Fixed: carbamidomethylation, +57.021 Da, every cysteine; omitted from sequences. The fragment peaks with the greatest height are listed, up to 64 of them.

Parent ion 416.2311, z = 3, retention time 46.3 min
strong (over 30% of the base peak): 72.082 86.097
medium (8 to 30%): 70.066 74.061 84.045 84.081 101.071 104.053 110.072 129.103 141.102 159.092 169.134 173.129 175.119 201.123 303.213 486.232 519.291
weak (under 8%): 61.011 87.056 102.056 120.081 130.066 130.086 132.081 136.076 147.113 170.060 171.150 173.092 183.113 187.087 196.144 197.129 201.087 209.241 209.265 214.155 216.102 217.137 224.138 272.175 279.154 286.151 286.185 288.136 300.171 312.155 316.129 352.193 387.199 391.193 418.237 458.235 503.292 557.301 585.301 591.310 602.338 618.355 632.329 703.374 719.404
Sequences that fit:
1. LWEVTVTDRK - confident
Mods: none
Monoisotopic mass: 1245.6717 Da
Explained intensity: 61%
Cleavages seen: 7 of 9
Protein's organism: Felis catus
Observed mass: 1245.671 Da
Residues whose order the peaks leave open: L1-W2, E3-V4
Fragment matches:
86.097	Imm-L/I
72.082	Imm-V
84.045	Imm-E-H2O
129.103	y1-H2O
201.123	int VT
84.081	Imm-K-NH3
159.092	Imm-W
303.213	y2
74.061	y1²⁺
519.291	y4
173.129	int VT-CO
316.129	int WE
183.113	int VT-H2O
102.056	Imm-E
147.113	y1
719.404	y6
272.175	a2
130.086	y1-NH3
300.171	b2
618.355	y5
288.136	int WE-CO
286.185	y2-NH3
418.237	y3

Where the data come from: organism=Felis catus. Sample details: material: brain tissue; health: healthy. Cleaved with trypsin. Instrument: Q Exactive HF (fragmentation by HCD).